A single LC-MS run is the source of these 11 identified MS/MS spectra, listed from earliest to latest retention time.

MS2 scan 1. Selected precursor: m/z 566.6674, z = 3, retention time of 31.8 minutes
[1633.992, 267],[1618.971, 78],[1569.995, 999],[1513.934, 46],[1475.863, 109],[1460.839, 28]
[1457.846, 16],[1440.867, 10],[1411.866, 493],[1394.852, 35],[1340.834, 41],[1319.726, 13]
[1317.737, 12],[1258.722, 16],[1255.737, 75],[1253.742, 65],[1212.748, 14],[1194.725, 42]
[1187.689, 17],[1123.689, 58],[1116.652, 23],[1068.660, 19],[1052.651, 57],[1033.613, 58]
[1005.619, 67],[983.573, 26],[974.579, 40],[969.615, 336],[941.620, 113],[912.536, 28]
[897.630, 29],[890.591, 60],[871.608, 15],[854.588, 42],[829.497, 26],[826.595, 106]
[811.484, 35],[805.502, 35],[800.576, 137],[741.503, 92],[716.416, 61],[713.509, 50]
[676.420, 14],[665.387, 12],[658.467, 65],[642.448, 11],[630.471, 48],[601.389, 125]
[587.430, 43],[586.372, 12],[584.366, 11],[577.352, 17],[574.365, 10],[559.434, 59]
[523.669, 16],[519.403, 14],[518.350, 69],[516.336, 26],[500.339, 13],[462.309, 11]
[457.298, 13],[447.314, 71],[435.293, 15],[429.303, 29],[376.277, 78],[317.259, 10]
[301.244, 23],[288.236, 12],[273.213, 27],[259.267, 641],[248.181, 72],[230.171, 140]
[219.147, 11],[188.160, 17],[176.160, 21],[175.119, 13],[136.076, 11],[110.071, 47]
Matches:
1) (+229.16)-K(+229.16)AM(+15.99)IDM(+15.99)AAK(+229.16) - 90%
PTMs: a TMT 6/10/11-plex tag on the N-terminus, a TMT 6/10/11-plex tag on K1, oxidation on M3, oxidation on M6 and a TMT 6/10/11-plex tag on K9
Chemical formula: C65[13C]12H135N14[15N]3O20S2
Source protein: DNA polymerase I (polA, O34996)
Residues: 810-818
Peak annotations: 969.615: b(5)-CH4SO, 230.171: cleaved tag, 601.389: y(4)-CH4SO, 741.503: b(3)-CH4SO, 376.277: y(1), 447.314: y(2), 518.350: y(3), 1005.619: a(5), 658.467: b(2), 716.416: y(5)-CH4SO, 559.434: a(1), 1033.613: b(5), 630.471: a(2), 587.430: b(1), 854.588: b(4)-CH4SO, 805.502: b(3), 429.303: y(2)-H2O, 829.497: y(6)-CH4SO, 1116.652: b(6)-CH4SO, 1187.689: b(7)-CH4SO, 1258.722: b(8)-CH4SO, 500.339: y(3)-H2O, 665.387: y(4)

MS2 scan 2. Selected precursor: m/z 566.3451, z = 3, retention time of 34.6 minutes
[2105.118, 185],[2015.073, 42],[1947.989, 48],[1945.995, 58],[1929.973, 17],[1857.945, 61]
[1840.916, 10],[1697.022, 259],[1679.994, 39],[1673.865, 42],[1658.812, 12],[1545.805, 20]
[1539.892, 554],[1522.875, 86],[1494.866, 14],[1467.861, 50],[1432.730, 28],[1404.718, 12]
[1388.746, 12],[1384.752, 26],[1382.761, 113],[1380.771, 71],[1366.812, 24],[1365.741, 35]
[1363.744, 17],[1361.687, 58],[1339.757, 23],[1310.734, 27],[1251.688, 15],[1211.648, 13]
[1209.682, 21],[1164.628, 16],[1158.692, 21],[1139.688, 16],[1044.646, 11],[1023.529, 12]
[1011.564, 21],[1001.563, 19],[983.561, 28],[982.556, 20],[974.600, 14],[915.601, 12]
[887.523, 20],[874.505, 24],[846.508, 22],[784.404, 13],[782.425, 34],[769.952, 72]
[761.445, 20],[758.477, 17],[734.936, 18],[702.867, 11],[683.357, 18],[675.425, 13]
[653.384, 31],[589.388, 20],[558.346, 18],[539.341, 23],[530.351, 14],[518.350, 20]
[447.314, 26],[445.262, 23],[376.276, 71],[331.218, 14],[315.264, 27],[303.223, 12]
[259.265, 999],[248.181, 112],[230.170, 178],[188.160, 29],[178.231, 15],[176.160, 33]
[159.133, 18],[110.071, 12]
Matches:
1) (+229.16)-TNIK(+229.16)ENYK(+229.16) - 90%
PTMs: a TMT 6/10/11-plex tag on the N-terminus, a TMT 6/10/11-plex tag on K4 and a TMT 6/10/11-plex tag on K8
Chemical formula: C68[13C]12H132N15[15N]3O21
Source protein: Stage V sporulation protein AC (spoVAC, P40868)
Residues: 2-9
Peak annotations: 1697.022: precursor, 230.170: cleaved tag, 376.276: y(1), 782.425: y(4), 653.384: y(3), 1366.812: y(7), 445.262: b(2), 539.341: y(2), 1158.692: b(6), 558.346: b(3), 1139.688: y(5), 530.351: a(3), 331.218: b(1), 303.223: a(1), 915.601: b(4), 1044.646: b(5)

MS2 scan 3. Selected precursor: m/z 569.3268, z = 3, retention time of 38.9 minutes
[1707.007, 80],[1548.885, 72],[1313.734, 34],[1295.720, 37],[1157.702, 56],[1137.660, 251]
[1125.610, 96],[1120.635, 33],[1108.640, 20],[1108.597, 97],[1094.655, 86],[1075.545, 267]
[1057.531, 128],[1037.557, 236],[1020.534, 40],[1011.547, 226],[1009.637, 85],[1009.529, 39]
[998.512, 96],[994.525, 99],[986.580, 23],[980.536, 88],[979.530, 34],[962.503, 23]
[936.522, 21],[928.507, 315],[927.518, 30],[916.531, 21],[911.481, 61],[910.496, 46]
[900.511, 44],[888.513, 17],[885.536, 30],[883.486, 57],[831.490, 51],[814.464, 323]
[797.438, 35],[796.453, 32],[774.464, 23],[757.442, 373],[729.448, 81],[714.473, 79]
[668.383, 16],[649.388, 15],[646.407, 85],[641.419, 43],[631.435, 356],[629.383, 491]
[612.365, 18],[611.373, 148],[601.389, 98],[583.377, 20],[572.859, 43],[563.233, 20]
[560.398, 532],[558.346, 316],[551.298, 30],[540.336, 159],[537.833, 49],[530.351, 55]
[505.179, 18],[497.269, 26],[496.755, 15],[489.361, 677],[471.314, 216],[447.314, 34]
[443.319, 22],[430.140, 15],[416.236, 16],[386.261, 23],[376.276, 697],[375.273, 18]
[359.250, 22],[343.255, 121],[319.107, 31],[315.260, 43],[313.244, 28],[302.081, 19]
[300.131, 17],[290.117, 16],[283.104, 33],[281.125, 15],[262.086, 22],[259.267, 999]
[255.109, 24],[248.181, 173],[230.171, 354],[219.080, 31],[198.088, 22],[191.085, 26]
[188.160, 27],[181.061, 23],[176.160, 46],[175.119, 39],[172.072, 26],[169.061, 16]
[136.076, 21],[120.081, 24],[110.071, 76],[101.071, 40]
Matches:
1) (+229.16)-LQSAQGNM(+15.99)AAIK(+229.16) - 99%
PTMs: a TMT 6/10/11-plex tag on the N-terminus, oxidation on M8 and a TMT 6/10/11-plex tag on K12
Chemical formula: C67[13C]8H130N18[15N]2O22S
Source protein: Uncharacterized protein YisT (yisT, O07939)
Residues: 74-85
Peak annotations: 376.276: y(1), 489.361: y(2), 560.398: y(3), 629.383: b(4), 757.442: b(5), 631.435: y(4), 230.171: cleaved tag, 814.464: b(6), 558.346: b(3), 928.507: b(7), 1075.545: b(8), 1011.547: b(8)-CH4SO, 471.314: b(2), 540.336: b(3)-H2O, 611.373: b(4)-H2O, 1057.531: b(8)-H2O, 343.255: b(1), 601.389: a(4), 729.448: a(5), 714.473: y(5)-CH4SO, 911.481: b(7)-NH3, 530.351: a(3), 910.496: b(7)-H2O, 900.511: a(7), 315.260: a(1), 101.071: immonium Q, 797.438: b(6)-NH3, 796.453: b(6)-H2O, 319.107: internal-GNM(+15.99), 219.080: internal-M(+15.99)A, 885.536: y(7)-CH4SO, 191.085: internal-M(+15.99)A-CO, 172.072: internal-GN, 262.086: internal-NM(+15.99), 359.250: y(1)-NH3, 443.319: a(2), 300.131: internal-QGN, 290.117: internal-M(+15.99)AA

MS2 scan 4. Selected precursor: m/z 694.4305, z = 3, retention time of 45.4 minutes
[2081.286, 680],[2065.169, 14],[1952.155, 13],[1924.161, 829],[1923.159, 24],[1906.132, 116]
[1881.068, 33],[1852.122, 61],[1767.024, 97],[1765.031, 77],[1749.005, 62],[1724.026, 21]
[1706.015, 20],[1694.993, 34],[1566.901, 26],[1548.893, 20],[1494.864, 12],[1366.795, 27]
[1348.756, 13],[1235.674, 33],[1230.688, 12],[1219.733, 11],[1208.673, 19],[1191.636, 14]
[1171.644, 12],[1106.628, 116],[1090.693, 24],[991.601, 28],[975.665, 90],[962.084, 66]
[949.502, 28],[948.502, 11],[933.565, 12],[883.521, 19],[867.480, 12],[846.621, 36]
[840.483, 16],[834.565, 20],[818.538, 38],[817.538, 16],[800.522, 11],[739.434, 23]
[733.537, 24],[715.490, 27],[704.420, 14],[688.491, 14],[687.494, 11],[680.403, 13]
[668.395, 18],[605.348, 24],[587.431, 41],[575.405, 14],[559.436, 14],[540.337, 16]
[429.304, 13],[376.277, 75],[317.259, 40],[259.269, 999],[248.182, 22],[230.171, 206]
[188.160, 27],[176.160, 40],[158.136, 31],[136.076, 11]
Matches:
1) (+229.16)-K(+229.16)QFEDELK(+229.16)K(+229.16) - 90%
PTMs: a TMT 6/10/11-plex tag on the N-terminus, a TMT 6/10/11-plex tag on K1, a TMT 6/10/11-plex tag on K8 and a TMT 6/10/11-plex tag on K9
Chemical formula: C84[13C]16H165N17[15N]4O25
Source protein: Spore germination protein GerD (gerD, P16450)
Residues: 167-175
Peak annotations: 2081.286: precursor, 230.171: cleaved tag, 1106.628: b(5), 975.665: y(4), 376.277: y(1), 587.431: b(1), 846.621: y(3), 1235.674: b(6), 991.601: b(4), 1366.795: y(7), 715.490: b(2), 733.537: y(2), 1090.693: y(5), 834.565: a(3), 1706.015: b(8), 559.436: a(1), 1348.756: b(7), 1494.864: y(8), 687.494: a(2), 1219.733: y(6)

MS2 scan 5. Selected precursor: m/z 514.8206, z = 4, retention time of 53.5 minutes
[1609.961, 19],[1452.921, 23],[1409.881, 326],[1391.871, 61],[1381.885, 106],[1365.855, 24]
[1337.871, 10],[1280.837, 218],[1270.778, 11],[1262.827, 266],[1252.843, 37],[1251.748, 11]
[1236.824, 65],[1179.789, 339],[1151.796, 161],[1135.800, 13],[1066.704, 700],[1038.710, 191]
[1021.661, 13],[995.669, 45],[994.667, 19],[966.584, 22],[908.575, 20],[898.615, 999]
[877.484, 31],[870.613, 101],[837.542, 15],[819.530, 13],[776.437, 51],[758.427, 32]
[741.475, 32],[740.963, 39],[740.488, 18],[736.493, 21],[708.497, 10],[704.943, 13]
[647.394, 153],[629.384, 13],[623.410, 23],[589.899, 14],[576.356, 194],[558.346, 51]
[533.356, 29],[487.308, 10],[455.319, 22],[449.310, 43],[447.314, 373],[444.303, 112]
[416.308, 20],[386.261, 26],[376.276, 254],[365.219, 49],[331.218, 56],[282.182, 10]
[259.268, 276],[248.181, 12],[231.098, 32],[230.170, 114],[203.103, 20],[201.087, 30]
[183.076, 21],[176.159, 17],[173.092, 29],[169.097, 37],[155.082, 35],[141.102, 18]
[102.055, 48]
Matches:
1) (+229.16)-TIPK(+229.16)PAITEAEAK(+229.16) - 99%
PTMs: a TMT 6/10/11-plex tag on the N-terminus, a TMT 6/10/11-plex tag on K4 and a TMT 6/10/11-plex tag on K13
Chemical formula: C85[13C]12H165N18[15N]3O26
Source protein: Sporulation protein YpeB (ypeB, P38490)
Residues: 372-384
Peak annotations: 898.615: b(4), 1066.704: b(6), 447.314: y(2), 1179.789: b(7), 1409.881: b(9), 1262.827: b(8)-H2O, 376.276: y(1), 1280.837: b(8), 576.356: y(3), 1038.710: a(6), 1151.796: a(7), 647.394: y(4), 230.170: cleaved tag, 444.303: b(2), 1381.885: a(9), 1391.871: b(9)-H2O, 331.218: b(1), 776.437: y(5), 558.346: y(3)-H2O, 102.055: immonium E, 995.669: b(5), 740.963: b(10)^2, 1252.843: a(8), 169.097: internal-PA, 758.427: y(5)-H2O, 231.098: internal-TE, 877.484: y(6), 201.087: internal-EA, 173.092: internal-EA-CO, 623.410: internal-PK(+229.16)PA, 455.319: internal-PK(+229.16), 183.076: internal-EA-H2O, 736.493: internal-PK(+229.16)PAI, 416.308: a(2), 203.103: internal-TE-CO, 1609.961: b(11), 141.102: internal-PA-CO, 837.542: internal-PK(+229.16)PAIT, 629.384: y(4)-H2O, 282.182: internal-PAI

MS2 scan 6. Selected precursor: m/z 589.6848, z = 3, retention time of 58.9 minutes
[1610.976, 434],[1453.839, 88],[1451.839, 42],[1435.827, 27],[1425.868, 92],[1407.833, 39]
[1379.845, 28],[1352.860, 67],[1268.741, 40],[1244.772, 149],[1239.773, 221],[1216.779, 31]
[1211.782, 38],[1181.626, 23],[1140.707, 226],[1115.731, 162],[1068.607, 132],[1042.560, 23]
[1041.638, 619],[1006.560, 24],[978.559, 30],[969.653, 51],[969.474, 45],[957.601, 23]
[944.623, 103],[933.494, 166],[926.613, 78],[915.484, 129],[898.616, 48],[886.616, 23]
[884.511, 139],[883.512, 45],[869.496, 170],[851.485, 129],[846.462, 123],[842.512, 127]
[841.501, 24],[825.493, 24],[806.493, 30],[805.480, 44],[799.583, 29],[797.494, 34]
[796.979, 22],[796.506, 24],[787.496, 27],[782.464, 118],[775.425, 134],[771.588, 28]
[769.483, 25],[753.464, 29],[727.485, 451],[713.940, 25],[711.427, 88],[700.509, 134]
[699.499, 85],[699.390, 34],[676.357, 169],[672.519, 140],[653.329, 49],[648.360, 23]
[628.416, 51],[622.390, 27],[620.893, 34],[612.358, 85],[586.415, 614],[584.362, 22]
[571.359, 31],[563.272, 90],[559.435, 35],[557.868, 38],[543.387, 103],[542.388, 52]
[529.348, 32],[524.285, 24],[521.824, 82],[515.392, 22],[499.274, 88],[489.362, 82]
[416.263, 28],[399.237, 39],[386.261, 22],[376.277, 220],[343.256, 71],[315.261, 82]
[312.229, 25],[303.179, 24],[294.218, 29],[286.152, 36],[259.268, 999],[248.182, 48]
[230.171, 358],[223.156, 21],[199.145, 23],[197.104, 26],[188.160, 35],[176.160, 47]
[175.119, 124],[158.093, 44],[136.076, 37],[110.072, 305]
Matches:
1) (+229.16)-K(+229.16)LVSLDEYVSR - 90%
PTMs: a TMT 6/10/11-plex tag on the N-terminus and a TMT 6/10/11-plex tag on K1
Chemical formula: C74[13C]8H137N17[15N]2O23
Source protein: Chaperone protein HtpG (htpG, P46208)
Residues: 415-425
Peak annotations: 230.171: cleaved tag, 672.519: a(2), 700.509: b(2), 175.119: y(1), 653.329: y(5), 158.093: y(1)-NH3, 557.868: b(6)^2, 136.076: immonium Y, 559.435: a(1), 799.583: b(3), 294.218: b(1)^2, 771.588: a(3), 622.390: b(7)^2, 524.285: y(4), 886.616: b(4), 796.979: b(10)^2

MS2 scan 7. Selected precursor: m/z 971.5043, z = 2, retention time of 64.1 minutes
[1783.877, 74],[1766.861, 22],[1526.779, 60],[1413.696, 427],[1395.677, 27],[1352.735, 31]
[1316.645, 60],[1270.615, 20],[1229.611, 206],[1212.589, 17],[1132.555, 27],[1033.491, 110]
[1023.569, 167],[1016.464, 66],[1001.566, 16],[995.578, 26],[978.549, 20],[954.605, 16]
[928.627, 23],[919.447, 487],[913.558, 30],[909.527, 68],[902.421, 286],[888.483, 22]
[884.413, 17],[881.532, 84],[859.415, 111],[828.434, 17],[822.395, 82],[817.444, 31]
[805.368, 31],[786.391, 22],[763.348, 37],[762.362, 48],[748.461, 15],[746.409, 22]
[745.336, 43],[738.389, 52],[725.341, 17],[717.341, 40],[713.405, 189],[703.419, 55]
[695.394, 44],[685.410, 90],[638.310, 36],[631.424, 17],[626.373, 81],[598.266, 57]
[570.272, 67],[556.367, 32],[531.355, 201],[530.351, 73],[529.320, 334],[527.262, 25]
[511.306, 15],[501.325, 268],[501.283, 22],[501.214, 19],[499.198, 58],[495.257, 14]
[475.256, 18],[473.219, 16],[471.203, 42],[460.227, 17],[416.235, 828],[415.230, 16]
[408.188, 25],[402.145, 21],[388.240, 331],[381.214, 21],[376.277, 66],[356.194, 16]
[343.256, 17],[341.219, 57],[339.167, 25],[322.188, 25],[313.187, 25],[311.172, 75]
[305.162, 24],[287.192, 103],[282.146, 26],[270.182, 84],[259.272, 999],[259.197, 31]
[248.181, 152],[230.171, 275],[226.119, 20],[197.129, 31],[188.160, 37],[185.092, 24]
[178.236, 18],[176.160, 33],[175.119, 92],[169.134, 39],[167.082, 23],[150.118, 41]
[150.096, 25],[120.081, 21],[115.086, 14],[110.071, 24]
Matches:
1) (+229.16)-GELPSPVNPPSGC(+57.02)VFR - 99%
PTMs: a TMT 6/10/11-plex tag on the N-terminus and carbamidomethylation on C13
Chemical formula: C83[13C]4H137N22[15N]O25S
Source protein: Putative oligopeptide transport ATP-binding protein YkfD (ykfD, C0SP98)
Residues: 273-288
Peak annotations: 416.235: b(2), 919.447: y(8), 1413.696: y(13), 529.320: b(3), 388.240: a(2), 902.421: y(8)-NH3, 230.171: cleaved tag, 501.325: a(3), 1229.611: y(11), 713.405: b(5), 1023.569: b(8), 1033.491: y(9), 287.192: b(1), 175.119: y(1), 685.410: a(5), 881.532: a(7), 822.395: y(7), 626.373: b(4), 311.172: internal-PVN, 909.527: b(7), 1016.464: y(9)-NH3, 1316.645: y(12), 1526.779: y(14), 499.198: internal-PPSGC(+57.02), 598.266: internal-PPSGC(+57.02)V, 695.394: b(5)-H2O, 169.134: internal-PV-CO, 638.310: y(5), 259.197: a(1), 197.129: internal-PV, 805.368: y(7)-NH3, 1395.677: y(13)-H2O, 1132.555: y(10), 995.578: a(8), 282.146: internal-PSP, 339.167: internal-PPSG, 322.188: y(2), 185.092: internal-PS, 305.162: y(2)-NH3, 167.082: internal-PS-H2O, 120.081: immonium F, 381.214: internal-PSPV, 402.145: internal-PSGC(+57.02), 501.214: internal-PSGC(+57.02)V, 1212.589: y(11)-NH3, 725.341: y(6), 460.227: y(8)^2, 511.306: b(3)-H2O, 495.257: internal-PSPVN

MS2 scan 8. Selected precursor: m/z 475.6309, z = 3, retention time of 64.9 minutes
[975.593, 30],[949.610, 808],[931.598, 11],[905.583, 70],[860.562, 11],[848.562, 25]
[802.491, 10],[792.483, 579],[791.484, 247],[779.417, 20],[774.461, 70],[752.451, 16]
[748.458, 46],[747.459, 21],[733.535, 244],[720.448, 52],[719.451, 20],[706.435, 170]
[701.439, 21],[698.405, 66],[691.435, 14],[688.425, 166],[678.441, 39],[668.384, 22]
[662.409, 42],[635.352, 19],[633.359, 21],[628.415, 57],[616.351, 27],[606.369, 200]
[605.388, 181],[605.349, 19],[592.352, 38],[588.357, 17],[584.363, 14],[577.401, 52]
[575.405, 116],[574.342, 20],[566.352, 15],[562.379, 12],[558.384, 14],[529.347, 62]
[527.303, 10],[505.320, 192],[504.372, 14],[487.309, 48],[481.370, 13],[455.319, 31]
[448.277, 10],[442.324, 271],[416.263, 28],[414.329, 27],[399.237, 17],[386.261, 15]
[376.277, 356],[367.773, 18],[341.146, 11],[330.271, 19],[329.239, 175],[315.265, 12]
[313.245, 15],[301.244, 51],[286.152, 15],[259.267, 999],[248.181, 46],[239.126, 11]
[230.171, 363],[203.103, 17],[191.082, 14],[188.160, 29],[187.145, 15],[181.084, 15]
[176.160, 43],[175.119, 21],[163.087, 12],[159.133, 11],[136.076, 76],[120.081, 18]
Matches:
1) (+229.16)-VIYTLTEK(+229.16) - 99%
PTMs: a TMT 6/10/11-plex tag on the N-terminus and a TMT 6/10/11-plex tag on K8
Chemical formula: C61[13C]8H115N11[15N]2O18
Source protein: HTH-type transcriptional regulator YodB (yodB, O34844)
Residues: 75-82
Peak annotations: 230.171: cleaved tag, 376.277: y(1), 442.324: b(2), 606.369: y(3), 505.320: y(2), 605.388: b(3), 329.239: b(1), 706.435: b(4), 688.425: b(4)-H2O, 136.076: immonium Y, 301.244: a(1), 487.309: y(2)-H2O, 678.441: a(4), 414.329: a(2), 701.439: y(4)-H2O, 719.451: y(4), 588.357: y(3)-H2O, 802.491: y(5)-H2O

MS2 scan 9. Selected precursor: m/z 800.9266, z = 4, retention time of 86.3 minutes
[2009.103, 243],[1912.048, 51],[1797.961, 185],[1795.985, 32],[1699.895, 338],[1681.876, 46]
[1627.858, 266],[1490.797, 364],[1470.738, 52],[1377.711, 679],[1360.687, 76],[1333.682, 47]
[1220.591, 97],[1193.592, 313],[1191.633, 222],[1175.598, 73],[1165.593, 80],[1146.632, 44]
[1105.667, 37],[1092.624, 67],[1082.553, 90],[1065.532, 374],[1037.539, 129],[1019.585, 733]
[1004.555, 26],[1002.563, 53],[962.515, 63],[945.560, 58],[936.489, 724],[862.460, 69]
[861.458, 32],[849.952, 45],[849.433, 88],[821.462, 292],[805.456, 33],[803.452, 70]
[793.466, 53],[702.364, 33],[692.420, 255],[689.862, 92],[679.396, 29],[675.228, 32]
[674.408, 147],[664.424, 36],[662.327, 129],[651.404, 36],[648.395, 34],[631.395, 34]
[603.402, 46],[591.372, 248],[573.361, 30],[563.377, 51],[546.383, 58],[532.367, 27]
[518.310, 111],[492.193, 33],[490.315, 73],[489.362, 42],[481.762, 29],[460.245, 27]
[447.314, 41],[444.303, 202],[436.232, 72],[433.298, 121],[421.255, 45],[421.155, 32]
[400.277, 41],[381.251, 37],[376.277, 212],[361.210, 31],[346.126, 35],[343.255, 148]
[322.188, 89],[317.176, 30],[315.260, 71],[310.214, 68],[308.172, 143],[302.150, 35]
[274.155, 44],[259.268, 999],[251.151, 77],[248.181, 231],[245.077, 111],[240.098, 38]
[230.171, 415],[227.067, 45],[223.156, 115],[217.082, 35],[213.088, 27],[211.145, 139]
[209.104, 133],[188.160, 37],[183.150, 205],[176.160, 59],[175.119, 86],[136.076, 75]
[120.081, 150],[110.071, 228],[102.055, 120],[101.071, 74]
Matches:
1) (+229.16)-LTFTEDEQPIVAHIWGDK(+229.16)PENFR - 99%
PTMs: a TMT 6/10/11-plex tag on the N-terminus and a TMT 6/10/11-plex tag on K18
Chemical formula: C141[13C]8H224N34[15N]2O42
Source protein: Probable tRNA-dihydrouridine synthase 2 (dus2, O31546)
Residues: 63-85
Peak annotations: 1019.585: y(6), 936.489: b(6), 1377.711: y(9), 230.171: cleaved tag, 1065.532: b(7), 1490.797: y(10), 1193.592: b(8), 821.462: b(5), 1627.858: y(11), 692.420: b(4), 591.372: b(3), 110.071: immonium H, 1191.633: y(8), 183.150: internal-PI-CO, 444.303: b(2), 1797.961: y(13), 120.081: immonium F, 343.255: b(1), 674.408: b(4)-H2O, 308.172: internal-VAH, 211.145: internal-PI, 209.104: internal-AH, 1037.539: a(7), 662.327: y(5), 102.055: immonium E, 223.156: internal-HI-CO, 245.077: internal-ED, 518.310: internal-PIVAH, 1082.553: b(17)-H2O^2, 322.188: y(2), 175.119: y(1), 1165.593: a(8), 251.151: internal-HI, 1360.687: y(9)-NH3, 101.071: immonium Q, 436.232: y(3), 315.260: a(1), 803.452: b(5)-H2O, 310.214: internal-PIV, 1002.563: y(6)-NH3, 793.466: a(5), 563.377: a(3), 1681.876: y(12)-NH3, 421.255: internal-IVAH, 849.952: y(12)^2, 227.067: internal-ED-H2O, 381.251: internal-PIVA, 664.424: a(4), 346.126: internal-TED, 217.082: internal-ED-CO, 631.395: internal-PIVAHI, 573.361: b(3)-H2O, 1004.555: y(15)^2

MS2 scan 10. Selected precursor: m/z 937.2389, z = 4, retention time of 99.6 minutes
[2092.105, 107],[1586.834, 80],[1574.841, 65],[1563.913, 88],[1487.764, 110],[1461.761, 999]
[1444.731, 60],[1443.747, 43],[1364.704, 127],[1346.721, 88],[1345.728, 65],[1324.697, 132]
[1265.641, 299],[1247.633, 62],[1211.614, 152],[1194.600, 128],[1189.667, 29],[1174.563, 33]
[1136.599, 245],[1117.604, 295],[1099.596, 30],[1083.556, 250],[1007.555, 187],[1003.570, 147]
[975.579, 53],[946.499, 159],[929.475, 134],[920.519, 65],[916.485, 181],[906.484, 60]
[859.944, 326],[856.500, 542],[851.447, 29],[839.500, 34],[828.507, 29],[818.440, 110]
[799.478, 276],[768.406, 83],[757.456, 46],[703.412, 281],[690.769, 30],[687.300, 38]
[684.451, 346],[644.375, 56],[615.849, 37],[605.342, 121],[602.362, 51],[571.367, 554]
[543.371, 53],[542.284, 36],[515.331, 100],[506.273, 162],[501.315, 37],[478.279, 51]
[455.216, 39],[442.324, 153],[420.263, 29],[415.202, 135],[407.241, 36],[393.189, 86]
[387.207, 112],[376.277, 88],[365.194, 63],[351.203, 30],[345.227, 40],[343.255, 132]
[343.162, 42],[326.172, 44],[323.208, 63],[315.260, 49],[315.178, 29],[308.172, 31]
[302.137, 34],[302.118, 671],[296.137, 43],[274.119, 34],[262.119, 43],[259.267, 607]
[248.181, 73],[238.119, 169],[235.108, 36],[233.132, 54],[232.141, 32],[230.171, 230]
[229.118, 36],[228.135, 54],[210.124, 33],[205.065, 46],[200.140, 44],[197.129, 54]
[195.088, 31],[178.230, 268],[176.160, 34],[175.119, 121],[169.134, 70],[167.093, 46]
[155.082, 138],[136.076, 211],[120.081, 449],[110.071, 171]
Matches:
1) (+229.16)-IVEINGFNIDFYPTGHLVYIQHQDTTGVIGR - 90%
PTMs: a TMT 6/10/11-plex tag on the N-terminus
Chemical formula: C169[13C]4H262N43[15N]O49
Source protein: D-3-phosphoglycerate dehydrogenase (serA, P35136)
Residues: 436-466
Peak annotations: 571.367: b(3), 120.081: immonium F, 684.451: b(4), 703.412: y(7), 1083.556: y(10), 230.171: cleaved tag, 136.076: immonium Y, 110.071: immonium H, 506.273: internal-PTGHL, 946.499: y(9), 442.324: b(2), 1211.614: y(11), 929.475: y(9)-NH3, 343.255: b(1), 1324.697: y(12), 1194.600: y(11)-NH3, 175.119: y(1), 605.342: internal-PTGHLV, 818.440: y(8), 1487.764: y(13), 2092.105: y(19), 393.189: internal-PTGH, 1586.834: y(14), 543.371: a(3), 602.362: y(6), 315.260: a(1), 296.137: internal-TGH, 343.162: internal-NID, 345.227: y(3), 501.315: y(5), 407.241: internal-GHLV, 542.284: y(10)^2, 232.141: y(2), 308.172: internal-GHL, 1099.596: b(8)-NH3

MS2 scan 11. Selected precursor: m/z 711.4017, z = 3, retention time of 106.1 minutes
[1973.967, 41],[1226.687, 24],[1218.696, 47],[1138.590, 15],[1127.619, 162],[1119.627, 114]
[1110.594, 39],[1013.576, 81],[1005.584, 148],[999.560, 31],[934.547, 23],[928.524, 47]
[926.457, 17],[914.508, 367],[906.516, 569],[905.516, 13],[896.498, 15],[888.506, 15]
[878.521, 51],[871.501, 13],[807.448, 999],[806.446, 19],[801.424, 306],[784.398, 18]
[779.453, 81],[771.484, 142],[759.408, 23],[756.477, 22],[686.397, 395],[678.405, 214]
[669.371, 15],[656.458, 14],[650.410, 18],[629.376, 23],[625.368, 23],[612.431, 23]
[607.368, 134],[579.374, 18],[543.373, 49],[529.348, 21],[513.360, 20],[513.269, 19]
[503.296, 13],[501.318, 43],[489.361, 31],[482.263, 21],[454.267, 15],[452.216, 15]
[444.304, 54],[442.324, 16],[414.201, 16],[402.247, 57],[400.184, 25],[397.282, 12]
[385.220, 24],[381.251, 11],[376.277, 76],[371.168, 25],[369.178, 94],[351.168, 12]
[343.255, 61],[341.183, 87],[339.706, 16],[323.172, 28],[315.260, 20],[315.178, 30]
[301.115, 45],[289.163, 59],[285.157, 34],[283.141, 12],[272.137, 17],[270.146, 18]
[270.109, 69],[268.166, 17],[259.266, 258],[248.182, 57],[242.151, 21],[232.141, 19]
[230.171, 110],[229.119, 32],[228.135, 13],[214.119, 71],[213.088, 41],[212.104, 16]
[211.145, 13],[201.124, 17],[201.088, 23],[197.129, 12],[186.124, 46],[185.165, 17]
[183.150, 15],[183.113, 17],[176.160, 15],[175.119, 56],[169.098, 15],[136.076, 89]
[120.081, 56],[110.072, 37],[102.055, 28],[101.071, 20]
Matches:
1) (+229.16)-LTYAEVVNVIDGQVLGGR - 99%
PTMs: a TMT 6/10/11-plex tag on the N-terminus
Chemical formula: C92[13C]4H159N24[15N]O29
Source protein: Uncharacterized protein YtoI (ytoI, O34921)
Residues: 72-89
Peak annotations: 807.448: b(5), 906.516: b(6), 686.397: y(7), 914.508: y(9), 801.424: y(8), 678.405: b(4), 1127.619: y(11), 1005.584: b(7), 607.368: b(3), 1119.627: b(8), 230.171: cleaved tag, 136.076: immonium Y, 779.453: a(5), 1013.576: y(10), 214.119: internal-VN, 343.255: b(1), 289.163: y(3), 402.247: y(4), 175.119: y(1), 444.304: b(2), 878.521: a(6), 1218.696: b(9), 186.124: internal-VN-CO, 301.115: internal-DGQ, 501.318: y(5), 1110.594: y(11)-NH3, 285.157: internal-GQV, 229.119: internal-EV, 102.055: immonium E, 400.184: internal-DGQV, 385.220: y(4)-NH3, 1226.687: y(12), 201.088: internal-AE, 629.376: y(6), 101.071: immonium Q, 315.260: a(1), 232.141: y(2), 650.410: a(4), 579.374: a(3), 784.398: y(8)-NH3, 272.137: y(3)-NH3, 201.124: internal-EV-CO, 414.201: internal-IDGQ, 896.498: y(9)-H2O, 669.371: y(7)-NH3, 888.506: b(6)-H2O, 228.135: internal-QV

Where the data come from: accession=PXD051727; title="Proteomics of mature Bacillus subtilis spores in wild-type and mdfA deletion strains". Sample from Bacillus subtilis PY79. Protein cleavage by trypsin. Spectrometer: Orbitrap Fusion.